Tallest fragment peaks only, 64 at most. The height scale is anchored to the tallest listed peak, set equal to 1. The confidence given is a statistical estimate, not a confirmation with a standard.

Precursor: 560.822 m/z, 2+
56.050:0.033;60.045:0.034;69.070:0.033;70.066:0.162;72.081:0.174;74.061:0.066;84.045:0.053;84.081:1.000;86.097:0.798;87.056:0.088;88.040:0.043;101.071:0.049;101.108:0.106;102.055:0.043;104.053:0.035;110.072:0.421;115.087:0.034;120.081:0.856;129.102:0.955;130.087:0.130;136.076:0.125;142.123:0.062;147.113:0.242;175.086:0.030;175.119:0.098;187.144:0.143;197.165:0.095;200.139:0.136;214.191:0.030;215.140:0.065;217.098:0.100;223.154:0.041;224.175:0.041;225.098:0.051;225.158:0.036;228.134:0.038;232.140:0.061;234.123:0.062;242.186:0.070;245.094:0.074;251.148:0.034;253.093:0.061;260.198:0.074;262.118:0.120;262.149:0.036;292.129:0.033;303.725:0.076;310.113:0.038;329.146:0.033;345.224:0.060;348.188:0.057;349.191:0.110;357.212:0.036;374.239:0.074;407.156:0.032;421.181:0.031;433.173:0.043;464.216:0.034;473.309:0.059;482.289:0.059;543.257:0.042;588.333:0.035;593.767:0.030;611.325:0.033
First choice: KLYQDVNLK (almost certain, 99%)
Mods: none | Elemental formula: C51H85N13O15 | Calculated monoisotopic mass: 1119.6288 Da | Bond coverage: 6 of 8 | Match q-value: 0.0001 | Source protein: ABC transporter ATP-binding protein (FTRO_0020810, A0A3F3GZG7) | Residues: 15-23 | Species: Fructobacillus tropaeoli | Measured neutral mass: 1119.629 Da | Residues the ladder does not order: K1-L2, Y3-Q4
Identified fragments:
imm V: 72.081
imm Q-NH3: 84.045
imm K-NH3: 84.081
imm L/I: 86.097
imm N: 87.056
imm D: 88.040
imm Q: 101.071
a1: 101.108
y1-H2O: 129.102
y1-NH3: 130.087
imm Y: 136.076
y1: 147.113
a2: 214.191
b2-H2O: 224.175
b2-NH3: 225.158
b2: 242.186
y2: 260.198
internal DVN: 329.146
y3-NH3: 357.212
y3: 374.239
internal YQD: 407.156
y4: 473.309
y5: 588.333

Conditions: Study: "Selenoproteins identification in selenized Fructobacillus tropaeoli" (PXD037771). Sample origin: Fructobacillus tropaeoli. Sample conditions: strain: CRL 2034; material: cell-free extract; medium: MRSf; time: 24 h growth; extract: size-exclusion chromatography selenium peak fraction, trypsin digest. Digested with trypsin. Measured on Q Exactive HF (HCD).